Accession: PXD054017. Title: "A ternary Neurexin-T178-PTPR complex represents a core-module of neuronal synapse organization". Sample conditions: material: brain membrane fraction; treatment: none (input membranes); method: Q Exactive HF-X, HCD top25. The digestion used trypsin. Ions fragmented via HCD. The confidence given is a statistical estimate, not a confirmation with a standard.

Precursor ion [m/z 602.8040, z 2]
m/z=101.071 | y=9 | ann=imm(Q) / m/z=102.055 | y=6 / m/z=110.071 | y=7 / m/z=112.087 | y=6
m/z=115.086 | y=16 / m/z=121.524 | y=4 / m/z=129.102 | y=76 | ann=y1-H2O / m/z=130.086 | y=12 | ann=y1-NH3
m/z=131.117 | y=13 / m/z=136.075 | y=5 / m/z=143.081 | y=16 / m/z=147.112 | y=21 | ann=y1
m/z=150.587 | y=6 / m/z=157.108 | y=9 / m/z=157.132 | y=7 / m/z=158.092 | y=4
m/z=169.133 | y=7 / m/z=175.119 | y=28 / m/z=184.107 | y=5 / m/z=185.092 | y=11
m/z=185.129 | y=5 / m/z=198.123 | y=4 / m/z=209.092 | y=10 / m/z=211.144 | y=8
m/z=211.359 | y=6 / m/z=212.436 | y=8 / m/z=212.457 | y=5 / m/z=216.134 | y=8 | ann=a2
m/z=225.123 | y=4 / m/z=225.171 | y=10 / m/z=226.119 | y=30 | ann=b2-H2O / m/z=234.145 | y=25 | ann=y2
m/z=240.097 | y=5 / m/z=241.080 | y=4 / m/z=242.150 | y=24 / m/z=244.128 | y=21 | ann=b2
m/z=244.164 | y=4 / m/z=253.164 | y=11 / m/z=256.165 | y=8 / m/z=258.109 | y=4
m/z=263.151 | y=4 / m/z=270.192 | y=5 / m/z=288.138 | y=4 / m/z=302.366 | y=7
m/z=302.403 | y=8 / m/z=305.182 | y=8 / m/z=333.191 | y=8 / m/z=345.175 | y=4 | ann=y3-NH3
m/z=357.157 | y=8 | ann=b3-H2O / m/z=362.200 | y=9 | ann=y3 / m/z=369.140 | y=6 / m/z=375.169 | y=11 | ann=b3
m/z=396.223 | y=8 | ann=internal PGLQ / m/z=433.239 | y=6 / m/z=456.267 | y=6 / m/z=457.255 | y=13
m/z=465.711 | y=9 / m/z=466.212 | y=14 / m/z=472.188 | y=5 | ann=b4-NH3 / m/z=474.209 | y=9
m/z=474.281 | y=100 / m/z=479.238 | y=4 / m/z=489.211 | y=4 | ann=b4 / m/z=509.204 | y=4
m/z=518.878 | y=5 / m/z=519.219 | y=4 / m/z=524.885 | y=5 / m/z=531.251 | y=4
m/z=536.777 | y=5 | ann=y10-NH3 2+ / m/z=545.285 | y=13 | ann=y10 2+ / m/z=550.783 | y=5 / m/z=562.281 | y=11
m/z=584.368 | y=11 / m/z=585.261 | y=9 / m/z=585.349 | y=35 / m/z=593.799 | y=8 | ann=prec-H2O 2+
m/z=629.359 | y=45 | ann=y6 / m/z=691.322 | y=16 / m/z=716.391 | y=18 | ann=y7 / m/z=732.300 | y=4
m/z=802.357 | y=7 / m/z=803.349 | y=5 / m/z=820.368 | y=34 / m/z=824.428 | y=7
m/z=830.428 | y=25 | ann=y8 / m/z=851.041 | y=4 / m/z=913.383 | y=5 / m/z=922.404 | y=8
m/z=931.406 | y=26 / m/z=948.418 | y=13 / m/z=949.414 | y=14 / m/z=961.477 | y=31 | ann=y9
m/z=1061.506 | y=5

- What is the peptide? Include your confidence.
  DKMNSPGLQSK
Confidence in the match: 99%
Apparently also in the isolation window: AALQEEEQASK, 2+, precursor 602.30. Ions: b2 143.081, b3 256.165, y3 305.182, y4 433.239, y5 562.281, y6 691.322, y7 820.368, y8 948.418, y9 1061.506